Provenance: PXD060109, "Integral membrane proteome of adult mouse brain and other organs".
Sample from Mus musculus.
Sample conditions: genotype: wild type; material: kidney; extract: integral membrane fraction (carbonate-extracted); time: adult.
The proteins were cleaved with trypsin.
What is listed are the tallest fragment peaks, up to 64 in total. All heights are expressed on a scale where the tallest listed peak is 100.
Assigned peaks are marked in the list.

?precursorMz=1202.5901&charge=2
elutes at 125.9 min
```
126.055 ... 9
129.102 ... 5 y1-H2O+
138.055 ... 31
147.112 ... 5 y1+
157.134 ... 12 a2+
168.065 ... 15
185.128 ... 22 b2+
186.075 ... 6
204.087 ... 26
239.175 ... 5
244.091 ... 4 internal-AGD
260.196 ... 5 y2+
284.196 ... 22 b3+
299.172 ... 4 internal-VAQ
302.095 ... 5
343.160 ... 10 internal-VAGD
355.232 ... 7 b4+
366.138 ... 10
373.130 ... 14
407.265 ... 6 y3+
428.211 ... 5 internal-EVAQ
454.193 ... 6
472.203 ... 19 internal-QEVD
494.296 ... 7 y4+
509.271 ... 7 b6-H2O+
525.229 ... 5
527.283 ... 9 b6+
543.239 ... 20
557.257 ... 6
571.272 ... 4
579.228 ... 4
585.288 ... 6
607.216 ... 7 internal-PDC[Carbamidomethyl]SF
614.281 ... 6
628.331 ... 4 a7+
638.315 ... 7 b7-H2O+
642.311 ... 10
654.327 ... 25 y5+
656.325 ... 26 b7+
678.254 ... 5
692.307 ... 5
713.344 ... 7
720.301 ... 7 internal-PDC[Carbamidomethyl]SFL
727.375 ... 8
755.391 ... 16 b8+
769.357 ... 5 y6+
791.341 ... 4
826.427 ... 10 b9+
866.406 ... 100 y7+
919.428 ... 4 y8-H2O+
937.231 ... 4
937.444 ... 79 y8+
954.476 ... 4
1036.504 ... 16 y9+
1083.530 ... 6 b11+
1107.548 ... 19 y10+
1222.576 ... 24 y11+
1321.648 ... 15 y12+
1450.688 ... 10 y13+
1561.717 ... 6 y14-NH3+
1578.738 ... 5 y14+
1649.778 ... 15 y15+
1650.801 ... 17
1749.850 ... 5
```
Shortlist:
#1 AIVAGDEVAQEVDAVAPDC[Carbamidomethyl]SFLK, 99%
Modifications: carbamidomethylation on C19 | Molecular formula: C104H166N26O37S | Mass error: +1.2 ppm | Matched intensity: 69% | Cleavages seen: 20 of 22 | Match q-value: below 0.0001 | Precursor neutral mass: 2403.166 Da | Stretches of unproven order: A1-I2, G5-D6